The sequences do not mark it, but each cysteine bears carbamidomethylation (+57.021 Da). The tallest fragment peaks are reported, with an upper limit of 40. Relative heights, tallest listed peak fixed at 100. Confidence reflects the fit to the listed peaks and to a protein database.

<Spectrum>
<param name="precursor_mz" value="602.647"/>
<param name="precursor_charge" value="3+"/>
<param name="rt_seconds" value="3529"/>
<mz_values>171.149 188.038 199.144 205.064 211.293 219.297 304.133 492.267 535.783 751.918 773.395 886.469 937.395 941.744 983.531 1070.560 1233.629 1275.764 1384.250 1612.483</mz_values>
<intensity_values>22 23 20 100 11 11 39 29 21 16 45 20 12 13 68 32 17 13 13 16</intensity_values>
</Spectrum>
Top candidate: GM[Oxidation]VVVAYSPLGSNDRPK
Probability: 0.90
PTMs: oxidation on M2 | Theoretical neutral mass: 1804.9142 Da | Share of listed intensity explained: 76% | Bond coverage: 7 of 16 | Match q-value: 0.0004 | Protein: Aldose reductase (BV898_09325, A0A1W0WMP1) | Taxon: Hypsibius exemplaris
Peak assignments:
ion	m/z
b2	205.064
y9	983.531
y7	773.395
b3	304.133
y10	1070.560
y9(2+)	492.267
internal VV-CO	171.149
y10(2+)	535.783
y8	886.469
internal VV	199.144
y11	1233.629

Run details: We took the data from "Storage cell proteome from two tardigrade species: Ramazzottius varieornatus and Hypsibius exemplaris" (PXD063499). The study covers Ramazzottius varieornatus and Hypsibius exemplaris. Sample conditions: material: storage cells; treatment: starved 48 h. Enzyme: trypsin. Mass spectrometer Orbitrap Exploris 480, fragmentation HCD.